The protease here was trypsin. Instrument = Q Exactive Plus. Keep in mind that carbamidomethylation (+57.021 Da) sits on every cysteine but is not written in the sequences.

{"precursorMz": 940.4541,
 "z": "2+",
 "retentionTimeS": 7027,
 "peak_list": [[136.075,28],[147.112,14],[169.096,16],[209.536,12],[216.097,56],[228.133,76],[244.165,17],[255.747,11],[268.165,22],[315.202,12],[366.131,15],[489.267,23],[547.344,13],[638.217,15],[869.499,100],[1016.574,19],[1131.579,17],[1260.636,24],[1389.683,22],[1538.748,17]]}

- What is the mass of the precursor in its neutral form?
  1878.894 Da, obtained as 2 × (m/z − 1.00728).

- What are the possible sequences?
  * NTFQEEDFPALVSSAPK: 99%

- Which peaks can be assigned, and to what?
  147.112 (y1) | 244.165 (y2) | 315.202 (y3) | 489.267 (y5) | 869.499 (y9) | 1016.574 (y10) | 1260.636 (y12) | 1389.683 (y13) | 216.097 (b2) | 169.096 (int(PA))

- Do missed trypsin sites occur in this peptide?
  Count: 0.

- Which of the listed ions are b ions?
  b2.

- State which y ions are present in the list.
  y1, y2, y3, y5, y9, y10, y12 and y13.

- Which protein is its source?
  E3 ubiquitin-protein ligase ZNF598 (Znf598, Q80YR4), residues 474 to 490.